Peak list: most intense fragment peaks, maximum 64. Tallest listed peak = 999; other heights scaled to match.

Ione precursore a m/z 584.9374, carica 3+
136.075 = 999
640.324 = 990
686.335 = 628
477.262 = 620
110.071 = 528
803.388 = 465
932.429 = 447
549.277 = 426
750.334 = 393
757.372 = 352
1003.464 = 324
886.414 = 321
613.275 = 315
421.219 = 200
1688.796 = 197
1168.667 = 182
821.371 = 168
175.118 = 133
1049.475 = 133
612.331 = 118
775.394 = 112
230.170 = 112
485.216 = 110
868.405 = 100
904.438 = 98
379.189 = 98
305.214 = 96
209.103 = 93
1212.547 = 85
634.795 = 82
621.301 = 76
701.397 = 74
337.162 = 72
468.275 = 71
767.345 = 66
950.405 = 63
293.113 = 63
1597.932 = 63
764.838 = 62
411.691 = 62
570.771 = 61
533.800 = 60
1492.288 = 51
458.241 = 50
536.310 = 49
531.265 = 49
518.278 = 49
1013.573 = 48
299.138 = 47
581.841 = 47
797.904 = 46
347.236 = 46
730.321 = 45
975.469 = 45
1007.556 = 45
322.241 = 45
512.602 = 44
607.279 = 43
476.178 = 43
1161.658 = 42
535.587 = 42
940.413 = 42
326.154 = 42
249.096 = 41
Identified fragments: 110.07 = H immonium, 136.08 = Y immonium, 175.12 = y1, 209.10 = internal-AH, 293.11 = internal-YE, 305.21 = tag ion, 337.16 = internal-AHQ, 421.22 = y3-64, 477.26 = b2, 485.22 = y3, 549.28 = y4-64, 570.77 = b7^2, 612.33 = a3, 613.28 = y4, 634.80 = b8^2, 640.32 = b3, 686.34 = y5-64, 750.33 = y5, 757.37 = y6-64, 775.39 = a4, 803.39 = b4, 821.37 = y6, 886.41 = y7-64, 904.44 = a5, 932.43 = b5, 950.41 = y7, 975.47 = a6, 1003.46 = b6, 1049.48 = y8-64, 1212.55 = y9-64
Leading candidate: (tmtpro)-GDYYEAHQM(ox)YR
Confidence: 0.99
PTMs: a TMTpro tag on the N-terminus and oxidation on M9; Theoretical neutral mass: 1751.7898 Da; Mass error: +0.3 ppm; Matched intensity: 80%; Cleavages seen: 8 of 10; Protein: Golgi to ER traffic protein 4 homolog (Get4, Q9D1H7); Position in protein: 37-47; Taxon: Mus musculus; Measured neutral mass: 1751.790 Da; Order not fixed by the main ion series: G1-D2, M9-Y10

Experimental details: This one is from Mus musculus. Sample conditions: strain: C57BL/6J; genotype: wild type; mixed in run: ages 6, 15, 24 and 30 months. Proteolytic enzyme: trypsin. Acquisition instrument: Orbitrap Fusion Lumos.